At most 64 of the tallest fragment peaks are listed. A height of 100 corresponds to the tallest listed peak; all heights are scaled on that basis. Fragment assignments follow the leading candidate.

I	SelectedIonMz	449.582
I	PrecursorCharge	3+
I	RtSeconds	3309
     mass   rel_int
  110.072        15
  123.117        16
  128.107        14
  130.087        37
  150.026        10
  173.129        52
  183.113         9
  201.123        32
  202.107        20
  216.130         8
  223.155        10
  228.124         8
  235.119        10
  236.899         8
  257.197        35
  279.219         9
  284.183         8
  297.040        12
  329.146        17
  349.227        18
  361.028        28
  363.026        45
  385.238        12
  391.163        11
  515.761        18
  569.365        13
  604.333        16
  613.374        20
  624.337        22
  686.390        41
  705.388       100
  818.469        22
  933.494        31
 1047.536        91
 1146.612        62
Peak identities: y1-NH3 = 130.087, a2 = 173.129, b2-H2O = 183.113, b2 = 201.123, int. VND = 329.146, y9-NH3^2 = 515.761, y5 = 604.333, y11^2 = 624.337, y6 = 705.388, y7 = 818.469, y8 = 933.494, y9 = 1047.536, y10 = 1146.612
Call: VTVNDITETARK, probability 0.99
Modifications: none | Formula: C56H99N17O21 | Theoretical neutral mass: 1345.7201 Da | Intensity explained: 58% | Bond coverage: 7 of 11 | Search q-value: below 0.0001 | Stretches of unproven order: E8-K12

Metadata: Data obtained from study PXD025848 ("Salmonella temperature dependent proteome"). Sample from Salmonella enterica subsp. enterica serovar Typhimurium str. 14028S. The study examines how Salmonella Typhimurium adapts its proteome to growth outside the host, combining nutrient-rich (LB) or minimal (PCN) medium with growth temperatures from 8 °C to 37 °C. Whole-cell lysates of wild-type cultures at late-log phase were analysed by label-free quantification, with three biological replicates per condition. Each lower temperature was compared with 37 °C in the same medium. Protease for the digest: trypsin. Data were collected on Q Exactive.